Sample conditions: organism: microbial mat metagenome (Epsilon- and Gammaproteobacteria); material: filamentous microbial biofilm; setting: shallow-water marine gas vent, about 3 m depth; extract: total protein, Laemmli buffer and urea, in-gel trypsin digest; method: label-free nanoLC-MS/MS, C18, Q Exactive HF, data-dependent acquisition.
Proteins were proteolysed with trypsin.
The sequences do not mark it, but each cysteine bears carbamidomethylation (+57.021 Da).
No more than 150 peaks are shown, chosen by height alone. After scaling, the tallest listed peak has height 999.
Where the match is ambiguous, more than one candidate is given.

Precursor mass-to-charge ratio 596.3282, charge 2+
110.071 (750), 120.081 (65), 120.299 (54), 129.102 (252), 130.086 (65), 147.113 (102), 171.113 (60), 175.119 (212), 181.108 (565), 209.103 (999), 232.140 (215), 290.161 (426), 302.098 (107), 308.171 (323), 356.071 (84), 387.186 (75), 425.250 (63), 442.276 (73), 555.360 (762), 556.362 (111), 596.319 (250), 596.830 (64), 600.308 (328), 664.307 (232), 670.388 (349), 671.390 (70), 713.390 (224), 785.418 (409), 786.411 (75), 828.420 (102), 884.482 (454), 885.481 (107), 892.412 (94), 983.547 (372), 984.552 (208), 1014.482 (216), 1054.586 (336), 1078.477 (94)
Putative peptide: HAVVN[+0.9840]DLPLGR 99%
Modifications: deamidation on N5
Theoretical neutral mass: 1190.6408 Da
Mass error: +0.9 ppm
Bonds covered: 9 of 10
Order not fixed by the main ion series: P8-L9
Ions assigned:
175.119,y1
232.140,y2
442.276,y4
555.360,y5
670.388,y6
785.418,y7
884.482,y8
983.547,y9
1054.586,y10
209.103,b2
308.171,b3
425.250,y4-NH3
290.161,b3-H2O
181.108,a2
171.113,int AV
110.071,immonium H
556.362,y5 isotope
671.390,y6 isotope
885.481,y8 isotope
984.552,y9 isotope